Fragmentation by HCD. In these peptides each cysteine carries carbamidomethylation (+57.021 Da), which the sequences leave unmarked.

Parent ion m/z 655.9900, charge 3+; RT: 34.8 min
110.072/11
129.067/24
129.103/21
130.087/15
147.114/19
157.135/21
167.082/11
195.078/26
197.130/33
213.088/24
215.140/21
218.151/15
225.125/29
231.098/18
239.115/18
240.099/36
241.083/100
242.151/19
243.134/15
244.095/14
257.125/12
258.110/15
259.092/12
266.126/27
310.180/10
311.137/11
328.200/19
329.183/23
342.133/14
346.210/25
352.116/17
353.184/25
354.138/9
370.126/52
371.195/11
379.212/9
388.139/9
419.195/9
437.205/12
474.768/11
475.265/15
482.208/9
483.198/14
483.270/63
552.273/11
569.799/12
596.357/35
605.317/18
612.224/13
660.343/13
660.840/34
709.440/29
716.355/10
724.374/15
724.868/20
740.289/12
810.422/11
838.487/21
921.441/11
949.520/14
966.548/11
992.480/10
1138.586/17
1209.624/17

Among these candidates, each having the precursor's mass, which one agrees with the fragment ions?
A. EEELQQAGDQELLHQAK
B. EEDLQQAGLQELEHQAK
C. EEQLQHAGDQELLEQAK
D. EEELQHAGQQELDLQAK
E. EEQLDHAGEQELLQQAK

Final answer: A, EEELQQAGDQELLHQAK.

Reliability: secure
What each peak is: 110.072 is immonium H | 129.067 is internal-AG | 129.103 is y1-H2O | 130.087 is y1-NH3 | 147.114 is y1 | 215.140 is internal-EL-CO | 218.151 is y2 | 225.125 is internal-EL-H2O | 231.098 is a2 | 240.099 is internal-QE-H2O | 241.083 is b2-H2O | 242.151 is internal-LQ | 243.134 is internal-EL | 244.095 is internal-DQ | 257.125 is internal-QQ | 258.110 is internal-QE | 259.092 is b2 | 266.126 is internal-HQ | 328.200 is y3-H2O | 329.183 is y3-NH3 | 346.210 is y3 | 353.184 is internal-ELQ-H2O | 370.126 is b3-H2O | 371.195 is internal-ELQ | 379.212 is internal-LHQ | 388.139 is b3 | 474.768 is y8-H2O++ | 475.265 is y8-NH3++ | 483.270 is y4 | 569.799 is y10++ | 596.357 is y5 | 605.317 is y11++ | 660.343 is y12-H2O++ | 660.840 is y12-NH3++ | 709.440 is y6 | 724.374 is y13-H2O++ | 724.868 is y13-NH3++ | 838.487 is y7 | 949.520 is y8-NH3 | 966.548 is y8 | 1138.586 is y10 | 1209.624 is y11